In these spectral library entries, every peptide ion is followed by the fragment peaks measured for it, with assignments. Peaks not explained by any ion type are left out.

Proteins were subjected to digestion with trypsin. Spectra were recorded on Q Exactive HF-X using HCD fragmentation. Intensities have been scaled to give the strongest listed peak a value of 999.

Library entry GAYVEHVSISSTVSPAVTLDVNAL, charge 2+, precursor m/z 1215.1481
158.09 155 int NA-CO
169.10 222 int PA
186.09 367 int NA
214.12 171 int VN
256.13 207 int SPA
268.17 311 int PAV
285.16 135 int VNA
317.19 281 y3+
329.15 210 int DVN
330.17 355 int TLD
355.20 198 int VSPA
369.22 164 int PAVT
400.19 303 int DVNA
429.24 290 int VTLD
513.27 200 y5-H2O+
597.33 665 int PAVTLD
657.31 302 b6+
728.39 231 y7-NH3+
745.42 225 y7+
756.38 875 b7+
793.41 233 b16++
842.94 146 b17++
843.41 334 b8+
884.46 128 b18-H2O++
893.47 136 b18++
938.48 569 b9-H2O+
956.50 421 b9+
995.56 142 y10-NH3+
1012.58 489 y10+
1043.53 226 b10+
1099.61 228 y11+
1112.55 140 b11-H2O+
1149.60 273 b23++
1231.61 173 b12+
1312.67 774 b13-H2O+
1330.68 581 b13+
1399.70 468 b14-H2O+
1417.71 999 b14+
1585.81 183 b16+
1684.88 404 b17+
Confidence in the match: 99%

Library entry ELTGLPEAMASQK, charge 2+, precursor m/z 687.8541
129.10 91 y1-H2O+
147.11 129 y1+
215.14 280 a2+
225.13 59 b2-H2O+
243.14 154 b2+
326.18 84 b3-H2O+
362.21 97 y3+
383.20 256 b4-H2O+
401.21 174 b4+
431.22 193 y8++
433.25 84 y4+
486.30 90 a5+
496.28 56 b5-H2O+
514.29 55 b5+
564.28 66 y5+
635.33 94 y6+
861.42 999 y8+
1031.53 131 y10+
1132.57 87 y11+
Confidence in the match: 90%

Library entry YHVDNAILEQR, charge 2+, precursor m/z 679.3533
110.07 400 immonium H
136.08 105 immonium Y
158.09 37 y1-NH3+
175.12 285 y1+
209.14 56 int HV-CO
237.14 84 int HV
273.14 180 a2+
301.13 999 b2+
303.18 151 y2+
400.20 244 b3+
515.23 53 b4+
597.82 353 y10++
658.40 76 y5+
700.31 47 b6+
729.43 65 y6+
843.48 156 y7+
958.51 421 y8+
1057.58 663 y9+
Confidence in the match: 99%

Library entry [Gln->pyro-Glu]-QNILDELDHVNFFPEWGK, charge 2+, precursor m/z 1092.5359
110.07 37 immonium H
120.08 106 immonium F
129.10 114 y1-H2O+
130.09 48 y1-NH3+
147.11 103 y1+
159.09 243 immonium W
186.13 55 y2-H2O+
199.11 31 int PE-CO
204.14 288 y2+
227.11 134 int PE
311.18 155 a3+
339.17 292 b3+
358.17 68 int LDE
373.19 28 y3-NH3+
390.22 508 y3+
413.19 82 int PEW
424.26 61 a4+
452.26 187 b4+
470.21 50 int PEWG
519.26 82 y4+
567.28 150 b5+
598.31 57 y5-H2O+
616.32 999 y5+
630.82 42 y10++
696.33 75 b6+
745.38 38 y6-H2O+
763.39 192 y6+
800.39 30 y13-H2O++
800.90 43 y13-H2O++ 13C
866.91 39 y14++
910.46 62 y7+
923.45 33 y15++
1024.50 171 y8+
1061.51 167 b9+
1083.53 43 parent-H2O++
1084.03 103 parent-NH3++
1123.57 74 y9+
1132.57 26 a10+
1160.57 139 b10+
1260.63 85 y10+
1274.62 124 b11+
1375.66 82 y11+
1421.69 158 b12+
1540.77 51 a13+
1541.77 60 a13+ 13C
1551.72 26 b13-NH3+
1568.75 249 b13+
1569.76 272 b13+ 13C
Confidence in the match: 99%